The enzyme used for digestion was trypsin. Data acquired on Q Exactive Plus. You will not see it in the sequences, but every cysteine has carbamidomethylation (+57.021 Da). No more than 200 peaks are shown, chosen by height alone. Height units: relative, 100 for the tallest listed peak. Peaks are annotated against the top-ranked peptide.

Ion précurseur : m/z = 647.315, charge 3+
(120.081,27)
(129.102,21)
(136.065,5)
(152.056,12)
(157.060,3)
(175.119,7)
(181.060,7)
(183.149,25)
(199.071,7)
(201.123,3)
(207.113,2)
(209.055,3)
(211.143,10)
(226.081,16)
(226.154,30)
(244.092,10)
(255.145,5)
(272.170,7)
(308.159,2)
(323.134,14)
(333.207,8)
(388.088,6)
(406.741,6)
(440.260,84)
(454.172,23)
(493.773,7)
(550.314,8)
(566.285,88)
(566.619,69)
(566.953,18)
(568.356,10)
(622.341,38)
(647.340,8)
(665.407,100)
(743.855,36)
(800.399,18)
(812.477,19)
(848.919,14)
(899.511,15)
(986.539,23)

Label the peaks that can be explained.
175.119,y1
272.170,y2
440.260,y4
568.356,y5
665.407,y6
333.207,y6²⁺
812.477,y7
406.741,y7²⁺
899.511,y8
986.539,y9
493.773,y9²⁺
550.314,y10²⁺
622.341,y12²⁺
743.855,y13²⁺
800.399,y14²⁺
848.919,y15²⁺
566.285,y15³⁺
244.092,b2
255.145,y2-NH3
226.081,b2-H2O
323.134,b3-H2O
183.149,int. PL-CO
201.123,int. SL
211.143,int. PL
226.154,int. PK
388.088,int. Y(ph)GS
454.172,int. PLY(ph)
120.081,imm(F)
566.619,y15³⁺ M+1
566.953,y15³⁺ M+2

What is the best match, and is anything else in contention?
ENPLY(ph)GSLSSFPKPAPR
Confidence: 99%
Other candidates: nothing close